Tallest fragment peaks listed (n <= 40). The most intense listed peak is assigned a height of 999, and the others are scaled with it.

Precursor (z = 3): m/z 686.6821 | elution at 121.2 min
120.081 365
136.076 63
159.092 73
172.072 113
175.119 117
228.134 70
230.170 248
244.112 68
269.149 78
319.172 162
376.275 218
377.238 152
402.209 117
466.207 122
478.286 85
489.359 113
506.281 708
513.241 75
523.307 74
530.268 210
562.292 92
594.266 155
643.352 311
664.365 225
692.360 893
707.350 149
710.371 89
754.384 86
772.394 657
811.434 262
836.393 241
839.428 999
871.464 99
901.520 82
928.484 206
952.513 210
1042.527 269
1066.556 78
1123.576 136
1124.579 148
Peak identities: 839.428 b4 | 692.360 b3 | 506.281 b2 | 772.394 y7-CH4SO | 120.081 immonium F | 643.352 y6-CH4SO | 1042.527 y10-CH4SO | 811.434 a4 | 230.170 intact tag | 836.393 y7 | 664.365 a3 | 952.513 b5 | 530.268 y5-CH4SO | 928.484 y9-CH4SO | 319.172 y3 | 594.266 y5 | 377.238 b1 | 707.350 y6 | 1124.579 b7 isotope | 1123.576 b7 | 466.207 y4 | 175.119 y1 | 402.209 y4-CH4SO | 172.072 internal NG | 871.464 y8-CH4SO | 478.286 a2 | 1066.556 b6 | 159.092 immonium W | 228.134 internal IN
Potential peptides:
#1 (+229.16)-FEWFINGVELQM(+15.99)GSR (0.99)
Formula: C91[13C]4H141N22[15N]O26S
Matched intensity: 88%
Bonds covered: 13 of 14
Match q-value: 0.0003
From protein: Titin (sls, Q9I7U4)
Location: 2522-2536
Organism: Drosophila melanogaster
Observed mass: 2057.024 Da
Residues whose order the peaks leave open: G13-S14

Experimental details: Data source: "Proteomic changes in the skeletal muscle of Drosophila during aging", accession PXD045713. The sample is from Drosophila melanogaster. Sample details: run type: fraction series; strain: w1118; material: thorax (skeletal muscle), male; mixed conditions: age 1 week and 8 weeks; fraction: 14. Proteolytic enzyme: trypsin. Tandem mass spectra were obtained on Orbitrap Fusion by means of HCD fragmentation.